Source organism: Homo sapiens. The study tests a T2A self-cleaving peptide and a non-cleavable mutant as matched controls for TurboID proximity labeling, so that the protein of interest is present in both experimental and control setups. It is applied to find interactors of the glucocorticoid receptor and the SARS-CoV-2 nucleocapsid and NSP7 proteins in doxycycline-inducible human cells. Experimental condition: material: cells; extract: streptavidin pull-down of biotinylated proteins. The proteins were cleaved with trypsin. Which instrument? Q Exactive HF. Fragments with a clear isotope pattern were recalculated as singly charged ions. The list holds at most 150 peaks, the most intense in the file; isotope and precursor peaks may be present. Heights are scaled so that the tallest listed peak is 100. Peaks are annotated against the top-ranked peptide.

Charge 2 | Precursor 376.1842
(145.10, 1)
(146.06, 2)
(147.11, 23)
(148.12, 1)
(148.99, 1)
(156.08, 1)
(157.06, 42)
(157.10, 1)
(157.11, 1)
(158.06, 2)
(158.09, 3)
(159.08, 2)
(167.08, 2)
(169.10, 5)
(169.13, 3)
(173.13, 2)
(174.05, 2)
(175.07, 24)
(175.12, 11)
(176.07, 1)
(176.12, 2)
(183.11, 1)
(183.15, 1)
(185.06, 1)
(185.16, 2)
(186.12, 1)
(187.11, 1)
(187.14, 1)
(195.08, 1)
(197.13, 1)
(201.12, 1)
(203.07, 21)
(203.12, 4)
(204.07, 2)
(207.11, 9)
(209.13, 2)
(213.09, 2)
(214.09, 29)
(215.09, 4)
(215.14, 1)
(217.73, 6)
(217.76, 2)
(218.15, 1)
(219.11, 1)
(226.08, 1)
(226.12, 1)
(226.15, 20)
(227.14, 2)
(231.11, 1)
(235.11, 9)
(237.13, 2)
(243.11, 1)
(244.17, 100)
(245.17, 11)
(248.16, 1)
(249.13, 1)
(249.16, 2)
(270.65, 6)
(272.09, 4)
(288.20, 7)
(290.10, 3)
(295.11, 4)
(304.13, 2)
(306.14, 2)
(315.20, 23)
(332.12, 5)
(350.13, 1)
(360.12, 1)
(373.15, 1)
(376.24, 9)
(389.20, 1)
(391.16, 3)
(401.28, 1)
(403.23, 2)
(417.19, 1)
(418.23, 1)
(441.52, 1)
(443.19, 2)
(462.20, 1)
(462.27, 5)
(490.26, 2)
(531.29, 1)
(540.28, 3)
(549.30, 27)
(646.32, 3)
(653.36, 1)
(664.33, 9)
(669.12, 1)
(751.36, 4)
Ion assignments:
147.11	y1
244.17	y2
315.20	y3
462.27	y4
549.30	y5
664.33	y6
203.07	b2
290.10	b3
226.15	y2-H2O
227.14	y2-NH3
531.29	y5-H2O
646.32	y6-H2O
185.06	b2-H2O
272.09	b3-H2O
175.07	a2
751.36	precursor
169.10	internal AP
207.11	internal SF-CO
219.11	internal FA
235.11	internal SF
306.14	internal SFA
332.12	internal DSF-H2O
350.13	internal DSF
148.12	y1 isotope
176.07	a2 isotope
204.07	b2 isotope
245.17	y2 isotope
Best hit: SDSFAPK
Confidence: 99%
Modified residues: none
Molecular formula: C33H50N8O12
Intensity explained: 62%
Cleavages seen: 6 of 6
Neutral mass: 750.354 Da
Residues the ladder does not order: none